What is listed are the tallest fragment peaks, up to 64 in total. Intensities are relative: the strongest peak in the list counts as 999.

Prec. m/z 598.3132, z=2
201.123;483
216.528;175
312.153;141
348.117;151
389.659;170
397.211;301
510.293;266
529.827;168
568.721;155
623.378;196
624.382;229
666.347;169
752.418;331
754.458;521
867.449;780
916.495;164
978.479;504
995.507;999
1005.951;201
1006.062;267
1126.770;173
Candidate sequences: {"SLQDEILSYK": "99%"}
Monoisotopic mass: 1194.6132 Da; Precursor mass error: -1.1 ppm; Bond coverage: 6 of 9; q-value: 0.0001; Organism: Saccharomyces cerevisiae; Neutral mass: 1194.612 Da
Fragment ions: y3 (397.211), y4 (510.293), y5 (623.378), y6 (752.418), y7 (867.449), y8 (995.507), b2 (201.123), y8-NH3 (978.479), b3-NH3 (312.153)

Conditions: The sample analysed here came from Saccharomyces cerevisiae. Sample details: material: affinity pull-down eluate. Protease used: trypsin. Spectra from Orbitrap Fusion Lumos. Where isotope peaks gave a fragment's charge, it was converted to its singly charged m/z.